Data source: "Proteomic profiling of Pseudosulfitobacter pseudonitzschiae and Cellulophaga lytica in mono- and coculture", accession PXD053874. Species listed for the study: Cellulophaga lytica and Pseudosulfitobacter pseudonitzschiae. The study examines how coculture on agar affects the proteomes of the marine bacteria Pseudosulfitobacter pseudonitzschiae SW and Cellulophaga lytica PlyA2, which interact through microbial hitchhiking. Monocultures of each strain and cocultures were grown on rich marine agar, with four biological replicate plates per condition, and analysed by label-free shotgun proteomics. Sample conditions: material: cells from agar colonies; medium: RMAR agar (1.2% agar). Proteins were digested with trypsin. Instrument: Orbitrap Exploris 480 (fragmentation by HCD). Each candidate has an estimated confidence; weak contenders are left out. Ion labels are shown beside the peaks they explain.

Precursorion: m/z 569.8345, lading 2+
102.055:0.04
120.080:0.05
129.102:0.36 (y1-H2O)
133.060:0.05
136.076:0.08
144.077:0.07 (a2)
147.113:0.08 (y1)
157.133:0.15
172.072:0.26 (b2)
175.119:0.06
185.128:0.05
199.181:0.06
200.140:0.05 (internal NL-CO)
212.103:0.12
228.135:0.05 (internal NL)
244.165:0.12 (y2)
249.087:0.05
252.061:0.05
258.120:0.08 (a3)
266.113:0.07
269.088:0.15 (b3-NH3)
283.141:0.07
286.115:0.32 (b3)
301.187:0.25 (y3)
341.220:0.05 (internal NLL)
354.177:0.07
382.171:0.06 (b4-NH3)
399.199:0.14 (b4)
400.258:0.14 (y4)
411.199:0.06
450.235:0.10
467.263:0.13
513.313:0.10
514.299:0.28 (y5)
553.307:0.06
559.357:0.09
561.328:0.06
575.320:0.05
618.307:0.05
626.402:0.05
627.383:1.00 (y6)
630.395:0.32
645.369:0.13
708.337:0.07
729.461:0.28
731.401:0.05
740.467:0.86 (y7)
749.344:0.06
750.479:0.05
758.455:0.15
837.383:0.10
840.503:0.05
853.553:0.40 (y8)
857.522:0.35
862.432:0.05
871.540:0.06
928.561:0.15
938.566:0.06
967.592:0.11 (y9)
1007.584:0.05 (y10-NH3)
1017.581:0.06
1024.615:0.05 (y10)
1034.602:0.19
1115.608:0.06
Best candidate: NGNLLLNVGPK, probability 99%
Modified residues: none | Error: +3.4 ppm | Backbone bonds with an ion: 10 of 10 | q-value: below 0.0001 | Species: Cellulophaga lytica